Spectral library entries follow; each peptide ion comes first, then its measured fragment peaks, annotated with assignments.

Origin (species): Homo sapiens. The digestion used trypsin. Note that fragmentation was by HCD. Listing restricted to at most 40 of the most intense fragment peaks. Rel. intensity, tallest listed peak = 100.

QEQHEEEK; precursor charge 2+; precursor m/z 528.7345
(84.045 12.4) (imm(E-H2O))
(84.082 37.1) (imm(K-NH3))
(101.072 19.3) (a1)
(102.055 9.4) (imm(E))
(110.072 12.8) (imm(H))
(129.103 38.6) (y1-H2O)
(130.087 24.0) (y1-NH3)
(147.113 35.2) (y1)
(175.119 10.4)
(230.115 6.4) (a2)
(240.098 9.5) (b2-H2O)
(241.083 9.9) (b2-NH3)
(258.145 25.7) (y2-H2O)
(276.156 20.4) (y2)
(382.158 7.2) (b6-H2O++)
(387.190 9.4) (y3-H2O)
(391.181 7.0) (y6-H2O++)
(391.669 8.6) (y6-NH3++)
(400.229 8.9)
(446.678 6.5) (b7-H2O++)
(464.223 7.9)
(478.209 7.4)
(505.225 6.2) (b4-H2O)
(506.198 9.9) (b4-NH3)
(510.727 6.7)
(510.859 6.3)
(511.225 8.0)
(511.267 6.4)
(511.713 9.5)
(516.231 8.5) (y4-H2O)
(519.730 70.9) (precursor-H2O++)
(520.225 100.0) (precursor-NH3++)
(534.243 10.6) (y4)
(635.242 12.2) (b5-NH3)
(671.299 14.4) (y5)
(763.310 7.8) (b6-H2O)
(764.289 18.0) (b6-NH3)
(782.338 8.0) (y6-NH3)
(799.369 6.0) (y6)
(893.333 9.8) (b7-NH3)
P(correct): 0.99

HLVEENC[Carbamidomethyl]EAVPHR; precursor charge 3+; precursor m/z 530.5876
(110.072 24.1) (imm(H))
(120.081 12.3)
(129.103 17.6)
(133.044 12.3) (imm(C(cam)))
(133.061 23.7)
(175.119 100.0) (y1)
(182.129 18.9)
(183.113 24.1)
(200.140 22.4)
(205.120 18.5) (y3++)
(223.156 11.2) (a2)
(232.141 10.3)
(244.094 53.6)
(251.151 19.8) (b2)
(272.136 10.5)
(287.135 14.2)
(289.163 35.1)
(304.162 10.0)
(350.220 12.7) (b3)
(396.189 11.6)
(405.211 18.5)
(409.232 79.7) (y3)
(460.254 12.8)
(479.264 14.1) (b4)
(508.302 16.8) (y4)
(513.301 15.4)
(514.260 18.3)
(518.295 19.3)
(522.753 64.1)
(575.280 18.0)
(579.339 37.8) (y5)
(608.308 13.4) (b5)
(633.322 23.5)
(686.320 11.8)
(703.339 30.4)
(708.382 15.3) (y6)
(722.351 13.0) (b6)
(748.351 12.7)
(816.424 22.4)
(835.383 56.2)
P(correct): 0.99

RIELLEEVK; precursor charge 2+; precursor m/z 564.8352
(84.045 14.7) (imm(E-H2O))
(84.082 35.4) (imm(K-NH3))
(86.097 100.0) (imm(L/I))
(101.072 8.5)
(102.056 28.9) (imm(E))
(110.072 10.6)
(120.081 17.9)
(129.103 38.2) (y1-H2O)
(130.066 12.3)
(130.087 32.8) (y1-NH3)
(136.076 10.8)
(147.113 56.1) (y1)
(157.134 8.2)
(170.061 15.2)
(171.114 8.7)
(173.129 6.1)
(175.120 12.3)
(183.150 11.9)
(185.129 5.3)
(201.124 6.4)
(211.144 7.7)
(246.182 32.1) (y2)
(276.168 25.6)
(286.141 8.7)
(357.215 6.4) (y3-H2O)
(422.233 10.1)
(512.322 8.5) (b4)
(520.238 8.8)
(556.324 5.5) (precursor-NH3++)
(625.404 12.4) (b5)
(633.323 16.8)
(746.405 7.0)
(754.448 25.3) (b6)
(843.459 17.5)
(855.495 12.5) (a7)
(883.490 59.8) (b7)
(954.563 7.6) (y8-H2O)
(982.561 12.2) (b8)
(983.552 5.6)
(1015.514 6.1)
P(correct): 0.99